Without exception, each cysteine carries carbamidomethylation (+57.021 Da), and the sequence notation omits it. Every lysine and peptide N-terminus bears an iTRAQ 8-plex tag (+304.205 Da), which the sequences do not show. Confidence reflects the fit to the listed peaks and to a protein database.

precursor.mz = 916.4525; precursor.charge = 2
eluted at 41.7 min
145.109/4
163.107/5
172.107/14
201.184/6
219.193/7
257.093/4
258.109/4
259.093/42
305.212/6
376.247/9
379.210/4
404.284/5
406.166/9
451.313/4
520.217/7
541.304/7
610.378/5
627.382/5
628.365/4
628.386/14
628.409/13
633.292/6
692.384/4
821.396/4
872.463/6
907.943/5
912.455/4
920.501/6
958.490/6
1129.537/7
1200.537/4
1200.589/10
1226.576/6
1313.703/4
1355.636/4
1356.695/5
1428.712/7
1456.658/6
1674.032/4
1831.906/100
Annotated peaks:
ion	m/z
y3 +GFR	379.21
y8	912.46
y10 +QW	1226.58
y11 +E	1355.64
y12 +T	1456.66
b1 +A	376.25
parent-17^2	907.94
tag ion	305.21
Sequences that fit:
- ATEQWFASVEGFR - fairly confident, 90%
Elemental formula: C77[13C]7H122N21[15N]O24
Error: -16.5 ppm
Matched intensity: 12%
Bonds covered: 5 of 12
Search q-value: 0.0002

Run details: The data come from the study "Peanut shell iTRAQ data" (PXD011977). Sample: Arachis hypogaea. Sample details: run type: fraction series; material: shell; extract: high-pH reversed-phase peptide fraction; itraq channels: mixed treatment conditions. The protease here was trypsin. The instrument used was TripleTOF 5600.